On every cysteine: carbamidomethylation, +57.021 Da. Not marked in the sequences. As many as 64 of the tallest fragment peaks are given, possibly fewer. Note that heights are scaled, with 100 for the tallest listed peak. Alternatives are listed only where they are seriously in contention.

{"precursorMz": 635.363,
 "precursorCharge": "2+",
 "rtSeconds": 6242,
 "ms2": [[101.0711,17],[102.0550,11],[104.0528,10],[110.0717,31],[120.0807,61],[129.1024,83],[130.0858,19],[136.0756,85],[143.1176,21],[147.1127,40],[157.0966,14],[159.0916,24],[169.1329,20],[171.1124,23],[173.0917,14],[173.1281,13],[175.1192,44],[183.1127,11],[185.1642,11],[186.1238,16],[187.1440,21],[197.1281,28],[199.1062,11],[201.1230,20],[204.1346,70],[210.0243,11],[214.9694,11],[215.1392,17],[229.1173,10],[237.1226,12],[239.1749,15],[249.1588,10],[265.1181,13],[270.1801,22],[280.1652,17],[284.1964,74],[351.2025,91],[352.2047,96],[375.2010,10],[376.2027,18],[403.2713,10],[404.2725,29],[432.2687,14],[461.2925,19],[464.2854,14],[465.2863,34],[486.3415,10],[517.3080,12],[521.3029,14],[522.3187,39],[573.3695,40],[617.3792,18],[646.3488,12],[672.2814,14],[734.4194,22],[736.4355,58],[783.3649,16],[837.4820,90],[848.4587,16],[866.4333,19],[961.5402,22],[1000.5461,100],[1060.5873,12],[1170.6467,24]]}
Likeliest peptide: VGIYTYSVVLR (almost certain)
Modifications: none
Molecular formula: C60H96N14O16
Bonds covered: 8 of 10
Protein match: J domain-containing protein (DPMN_109295, A0A9D4KAA9)
Neutral mass: 1268.711 Da
Residues whose order the peaks leave open: V8-L10
Peak assignments: 1000.5461 -> y8; 837.4820 -> y7; 136.0756 -> Y immonium; 129.1024 -> a2; 736.4355 -> y6; 175.1192 -> y1; 573.3695 -> y5; 1170.6467 -> y10; 270.1801 -> b3; 157.0966 -> b2; 486.3415 -> y4

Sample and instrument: The sample material stems from Dreissena rostriformis bugensis. enzyme=trypsin. Acquired on Q Exactive HF-X.